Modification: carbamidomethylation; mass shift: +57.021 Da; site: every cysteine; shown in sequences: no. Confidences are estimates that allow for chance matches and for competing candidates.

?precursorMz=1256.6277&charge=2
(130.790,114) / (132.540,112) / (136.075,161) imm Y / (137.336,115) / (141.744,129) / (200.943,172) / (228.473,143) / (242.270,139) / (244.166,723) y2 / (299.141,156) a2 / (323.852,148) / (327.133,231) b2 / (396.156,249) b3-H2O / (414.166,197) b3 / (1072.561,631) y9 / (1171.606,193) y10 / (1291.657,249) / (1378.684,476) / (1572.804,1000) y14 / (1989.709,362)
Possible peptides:
1. YYSVANEISSNLVELQETEVPK (strong, 90%)
Mods: none; Precursor error: +1.1 ppm; Backbone bonds with an ion: 6 of 21; Source protein: 2-aminoethanethiol dioxygenase (LOC113495500, A0A7E5VP18); Residues: 253-274; Order taken from the database: V4-I8, S9-L12, E14-V20, P21-K22

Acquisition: The study's record names Spodoptera frugiperda and Trichoplusia ni. Proteins were subjected to digestion with trypsin. Where isotope peaks gave a fragment's charge, it was converted to its singly charged m/z.